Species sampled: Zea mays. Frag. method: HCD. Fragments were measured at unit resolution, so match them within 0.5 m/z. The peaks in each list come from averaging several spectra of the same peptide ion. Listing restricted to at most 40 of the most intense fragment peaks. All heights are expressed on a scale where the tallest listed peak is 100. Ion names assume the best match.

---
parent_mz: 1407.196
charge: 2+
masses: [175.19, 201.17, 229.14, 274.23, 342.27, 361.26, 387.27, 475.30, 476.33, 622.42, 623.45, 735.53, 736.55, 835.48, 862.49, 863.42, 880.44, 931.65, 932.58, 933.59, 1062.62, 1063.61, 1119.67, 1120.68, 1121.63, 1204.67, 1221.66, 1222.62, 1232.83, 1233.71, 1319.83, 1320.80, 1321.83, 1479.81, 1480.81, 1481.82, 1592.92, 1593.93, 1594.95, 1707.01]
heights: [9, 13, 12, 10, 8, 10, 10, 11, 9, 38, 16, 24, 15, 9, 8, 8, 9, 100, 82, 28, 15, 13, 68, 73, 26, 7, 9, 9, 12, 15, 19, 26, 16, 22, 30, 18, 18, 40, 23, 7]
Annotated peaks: 175.19: y1 +R; 274.23: y2 +V; 361.26: y3 +S; 475.30: y4 +N; 622.42: y5 +F; 735.53: y6 +I; 931.65: y8 +PV; 1062.62: y9 +M; 1119.67: y10 +G; 1232.83: y11 +I; 1319.83: y12 +S; 1479.81: y13 +C(+57.02); 1592.92: y14 +L; 229.14: b2 +DI; 342.27: b3 +L; 1221.66: b11; 862.49: b8-NH3; 1204.67: b11-NH3; 201.17: a2; 623.45: y5 13C; 1222.62: b11 13C
Call: DILTGDYTDNILC(+57.02)SIGMPVIFNSVR [near certain, 99%]
Modifications: carbamidomethylation on C13 | Explained intensity: 49% | Order taken from the database: D1-I2, T4-I11, P18-V19